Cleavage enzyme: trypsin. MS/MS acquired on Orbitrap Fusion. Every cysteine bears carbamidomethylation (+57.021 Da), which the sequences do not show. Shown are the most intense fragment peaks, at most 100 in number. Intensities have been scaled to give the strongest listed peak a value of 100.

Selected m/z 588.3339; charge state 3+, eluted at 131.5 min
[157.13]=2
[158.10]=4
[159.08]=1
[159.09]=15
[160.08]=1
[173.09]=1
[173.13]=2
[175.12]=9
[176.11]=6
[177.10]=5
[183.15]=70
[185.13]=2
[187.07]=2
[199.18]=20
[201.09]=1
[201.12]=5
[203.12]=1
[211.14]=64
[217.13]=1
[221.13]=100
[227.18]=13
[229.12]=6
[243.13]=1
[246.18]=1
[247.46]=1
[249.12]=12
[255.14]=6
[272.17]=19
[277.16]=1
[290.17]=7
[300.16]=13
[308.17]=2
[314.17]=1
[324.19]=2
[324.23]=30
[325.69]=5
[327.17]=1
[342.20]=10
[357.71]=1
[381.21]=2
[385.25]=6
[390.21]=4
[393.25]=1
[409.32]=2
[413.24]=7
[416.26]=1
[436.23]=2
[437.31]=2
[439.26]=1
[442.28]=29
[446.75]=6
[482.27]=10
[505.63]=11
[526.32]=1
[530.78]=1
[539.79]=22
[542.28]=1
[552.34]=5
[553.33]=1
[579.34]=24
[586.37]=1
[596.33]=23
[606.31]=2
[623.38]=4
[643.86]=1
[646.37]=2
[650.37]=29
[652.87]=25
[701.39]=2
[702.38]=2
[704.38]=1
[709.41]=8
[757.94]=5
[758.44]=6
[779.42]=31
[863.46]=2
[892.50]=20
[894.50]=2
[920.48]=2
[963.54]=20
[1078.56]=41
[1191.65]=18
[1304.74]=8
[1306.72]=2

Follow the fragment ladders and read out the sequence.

Precursor m/z 588.3339 at 3+ works out to 1761.980 Da neutral mass.

y ladder from the C-terminus, baseline water + proton = 19.018:
y1 175.12: +156.10 = R
y2 272.17: +97.05 = P
y3 385.25: +113.08 = L/I
y4 442.28: +57.03 = G
y5 579.34: +137.06 = H
y6 650.37: +71.03 = A
y7 779.42: +129.05 = E
y8 892.50: +113.08 = L/I
y9 963.54: +71.04 = A
y10 1078.56: +115.02 = D
y11 1191.65: +113.09 = L/I
y12 1304.74: +113.09 = L/I
Spacing between the final y ion and MH+: 458.25 = an unresolved gap

The steps fix [458.25 Da]LLDALEAHGLPR, where a mass stands for residues that they leave open. L = Leu or Ile.

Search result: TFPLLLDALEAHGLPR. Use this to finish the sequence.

Gap 458.25 -> TFPL (458.253)
Whole peptide: calculated 1761.978 Da, measured 1761.980.

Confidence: confident
Peak labels:
* 157.13 = int(AL-CO)
* 158.10 = y1-NH3
* 159.08 = int(DA-CO)
* 173.09 = int(EA-CO)
* 175.12 = y1
* 183.15 = int(PL-CO)
* 185.13 = int(AL)
* 187.07 = int(DA)
* 199.18 = int(LL-CO)
* 201.09 = int(EA)
* 201.12 = int(LD-CO)
* 211.14 = int(PL)
* 221.13 = a2
* 227.18 = int(LL)
* 229.12 = int(LD)
* 243.13 = int(LE)
* 249.12 = b2
* 255.14 = y2-NH3
* 272.17 = y2
* 290.17 = y5²⁺
* 300.16 = int(LDA)
* 308.17 = int(HGL)
* 314.17 = int(ALE)
* 324.23 = int(PLL)
* 325.69 = y6²⁺
* 342.20 = int(LLD)
* 381.21 = y7-H2O²⁺
* 385.25 = y3
* 390.21 = y7²⁺
* 413.24 = int(LLDA)
* 437.31 = int(PLLL)
* 442.28 = y4
* 446.75 = y8²⁺
* 482.27 = y9²⁺
* 505.63 = y14³⁺
* 530.78 = y10-H2O²⁺
* 539.79 = y10²⁺
* 552.34 = int(PLLLD)
* 579.34 = y5
* 596.33 = y11²⁺
* 623.38 = int(PLLLDA)
* 643.86 = y12-H2O²⁺
* 650.37 = y6
* 652.87 = y12²⁺
* 709.41 = y13²⁺
* 757.94 = y14²⁺
* 758.44 = y14²⁺ isotope
* 779.42 = y7
* 892.50 = y8
* 963.54 = y9
* 1078.56 = y10
* 1191.65 = y11
* 1304.74 = y12